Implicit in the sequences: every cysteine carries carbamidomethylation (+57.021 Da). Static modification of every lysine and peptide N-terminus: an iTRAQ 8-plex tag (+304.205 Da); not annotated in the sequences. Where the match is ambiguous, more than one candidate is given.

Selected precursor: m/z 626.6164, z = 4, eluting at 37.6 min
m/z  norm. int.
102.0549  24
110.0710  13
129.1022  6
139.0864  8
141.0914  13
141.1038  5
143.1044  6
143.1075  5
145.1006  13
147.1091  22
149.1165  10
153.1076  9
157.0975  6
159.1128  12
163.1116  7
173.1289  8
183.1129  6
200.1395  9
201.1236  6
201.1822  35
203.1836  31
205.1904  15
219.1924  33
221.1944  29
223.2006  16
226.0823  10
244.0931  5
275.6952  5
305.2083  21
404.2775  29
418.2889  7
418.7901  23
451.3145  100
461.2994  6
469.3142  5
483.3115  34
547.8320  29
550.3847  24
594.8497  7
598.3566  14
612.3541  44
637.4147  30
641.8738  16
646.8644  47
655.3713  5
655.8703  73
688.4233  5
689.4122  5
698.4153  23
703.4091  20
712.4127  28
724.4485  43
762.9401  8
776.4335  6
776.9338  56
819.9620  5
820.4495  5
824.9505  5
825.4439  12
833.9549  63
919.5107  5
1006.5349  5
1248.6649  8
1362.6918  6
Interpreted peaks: 451.3145 [y1+ +K]; 550.3847 [y2+ +V]; 275.6952 [y2++]; 637.4147 [y3+ +S]; 724.4485 [y4+ +S]; 404.2775 [b1+ +V]; 418.7901 [b2++ +K]; 483.3115 [b3++ +E]; 547.8320 [b4++ +E]; 612.3541 [b5++ +E]; 655.8703 [b6++ +S]; 712.4127 [b7++ +L]; 776.9338 [b8++ +E]; 833.9549 [b9++ +N]; 646.8644 [b6-H2O++]; 703.4091 [b7-H2O++]; 824.9505 [b9-H2O++]; 825.4439 [b9-NH3++]; 173.1289 [int. SL-CO]; 183.1129 [int. SL-H2O]; 201.1236 [int. SL]; 226.0823 [int. EN-H2O]; 244.0931 [int. EN]; 102.0549 [E immonium]; 305.2083 [whole tag]
Shortlist:
  VKEEESLENISSVK (0.99)
Mods: only the fixed ones; Elemental formula: C88[13C]21H187N26[15N]3O36; Calculated monoisotopic mass: 2502.4309 Da; Bonds covered: 13 of 13; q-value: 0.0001; Neutral mass: 2502.436 Da; Residues whose order the peaks leave open: none

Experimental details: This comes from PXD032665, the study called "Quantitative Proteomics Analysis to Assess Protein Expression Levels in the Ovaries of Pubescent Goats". The sample derives from Capra hircus. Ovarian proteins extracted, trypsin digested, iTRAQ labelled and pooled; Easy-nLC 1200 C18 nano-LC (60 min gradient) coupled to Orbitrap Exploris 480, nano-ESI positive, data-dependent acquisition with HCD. Conditions of this sample: strain: Anhui white goat; material: ovary; itraq mix: prepubertal and pubertal ovaries. Digestion of the proteins employed trypsin.